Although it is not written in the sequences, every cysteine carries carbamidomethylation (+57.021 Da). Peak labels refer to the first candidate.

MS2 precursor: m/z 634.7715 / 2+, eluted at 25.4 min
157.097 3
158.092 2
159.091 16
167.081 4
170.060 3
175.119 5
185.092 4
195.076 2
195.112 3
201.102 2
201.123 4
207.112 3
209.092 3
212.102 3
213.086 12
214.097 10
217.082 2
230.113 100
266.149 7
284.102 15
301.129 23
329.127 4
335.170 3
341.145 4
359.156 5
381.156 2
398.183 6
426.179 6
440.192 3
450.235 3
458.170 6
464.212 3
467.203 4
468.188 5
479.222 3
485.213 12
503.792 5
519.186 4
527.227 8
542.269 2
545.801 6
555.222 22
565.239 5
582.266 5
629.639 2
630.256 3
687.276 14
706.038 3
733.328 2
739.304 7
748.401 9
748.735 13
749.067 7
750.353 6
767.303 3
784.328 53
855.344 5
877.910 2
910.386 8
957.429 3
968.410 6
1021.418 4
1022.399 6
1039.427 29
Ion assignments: int. PS-CO 157.097, Imm-W 159.091, int. PS-H2O 167.081, int. PS 185.092, int. PP 195.112, y2-H2O 212.102, y2-NH3 213.086, y2 230.113, int. PPA 266.149, b2-NH3 284.102, b2 301.129, int. PAC 329.127, y3-H2O 341.145, y3 359.156, b3-NH3 381.156, b3 398.183, int. PPAC 426.179, int. PSPPA 450.235, int. PACE 458.170, b4-H2O 467.203, b4-NH3 468.188, b4 485.213, y4 519.186, int. PPACE 555.222, b5-NH3 565.239, b5 582.266, y6 687.276, b7-NH3 733.328, b7 750.353, y7-NH3 767.303, y7 784.328, b8 910.386, y9 968.410, b9-H2O 1021.418, b9-NH3 1022.399, b9 1039.427
Potential peptides: {"WNPSPPACEPN": "99%"}
Chemical formula: C55H77N15O18S; Precursor mass error: -0.6 ppm; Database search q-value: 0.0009; Order not fixed by the main ion series: W1-N2, P6-A7, P10-N11

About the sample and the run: Sample conditions: material: plasma. Cleavage enzyme: trypsin. MS2 fragmentation method: HCD.